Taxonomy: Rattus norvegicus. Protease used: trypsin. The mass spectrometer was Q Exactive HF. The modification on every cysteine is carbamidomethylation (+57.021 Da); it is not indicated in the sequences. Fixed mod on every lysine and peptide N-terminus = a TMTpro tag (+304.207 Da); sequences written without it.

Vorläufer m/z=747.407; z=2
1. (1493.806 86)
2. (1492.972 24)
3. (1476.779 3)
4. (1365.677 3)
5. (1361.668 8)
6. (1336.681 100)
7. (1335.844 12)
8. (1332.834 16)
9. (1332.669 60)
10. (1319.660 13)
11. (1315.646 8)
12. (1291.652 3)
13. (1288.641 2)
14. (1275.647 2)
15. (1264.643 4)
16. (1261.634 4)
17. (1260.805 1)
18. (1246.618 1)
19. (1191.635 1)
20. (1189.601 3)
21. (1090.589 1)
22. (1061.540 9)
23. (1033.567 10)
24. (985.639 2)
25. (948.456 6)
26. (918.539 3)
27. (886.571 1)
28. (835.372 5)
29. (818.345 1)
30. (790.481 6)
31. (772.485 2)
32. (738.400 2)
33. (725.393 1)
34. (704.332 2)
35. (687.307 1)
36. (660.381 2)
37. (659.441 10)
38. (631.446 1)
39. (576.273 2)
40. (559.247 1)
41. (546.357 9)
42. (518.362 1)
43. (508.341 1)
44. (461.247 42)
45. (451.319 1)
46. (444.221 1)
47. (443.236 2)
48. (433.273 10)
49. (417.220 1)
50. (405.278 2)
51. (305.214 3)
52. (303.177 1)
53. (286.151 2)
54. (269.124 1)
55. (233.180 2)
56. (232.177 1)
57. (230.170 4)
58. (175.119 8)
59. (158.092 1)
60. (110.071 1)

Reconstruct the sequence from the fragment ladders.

The 2+ precursor ion, m/z 747.407, has neutral mass 1492.799 Da.

y series (read from the C-terminus; start 19.018, water plus a proton):
y1 175.119: +156.101 = R
y2 303.177: +128.058 = Q
y4 461.247: +158.070 = possibly A + S, or G + T (order not shown)
y5 576.273: +115.026 = D
y6 704.332: +128.059 = Q
y7 835.372: +131.040 = M
y8 948.456: +113.084 = L/I
y9 1061.540: +113.084 = L/I
Last y ion to whole peptide (MH+): 432.27 = Q with the terminal +304.21

b fragments, read from the N-terminus, starting with one proton (1.007):
b1 433.273: +432.266 = Q with the terminal +304.21
b2 546.357: +113.084 = L/I
b3 659.441: +113.084 = L/I
b4 790.481: +131.040 = M
b5 918.539: +128.058 = Q
b6 1033.567: +115.028 = D
b7 1090.589: +57.022 = G
b8 1191.635: +101.046 = T
Last b ion to whole peptide (MH+, less water): 284.16 = possibly Q + R (order not shown)

So the match is QLLMQDGTQR, and its mass works out to 1492.799 Da. Note that the steps do not separate L from I.

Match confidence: very high
Peaks accounted for: y1 +R 175.119 | y2 +Q 303.177 | y4 +GT 461.247 | y5 +D 576.273 | y6 +Q 704.332 | y7 +M 835.372 | y8 +L 948.456 | y9 +L 1061.540 | b1 +Q 433.273 | b2 +L 546.357 | b3 +L 659.441 | b4 +M 790.481 | b5 +Q 918.539 | b6 +D 1033.567 | b7 +G 1090.589 | b8 +T 1191.635 | y1-NH3 158.092 | y2-NH3 286.151 | y4-H2O 443.236 | y4-NH3 444.221 | y5-NH3 559.247 | y6-NH3 687.307 | y7-NH3 818.345 | a1 405.278 | a2 518.362 | a3 631.446 | precursor-H2O^2+ 738.400 | precursor 1493.806 | tag ion 305.214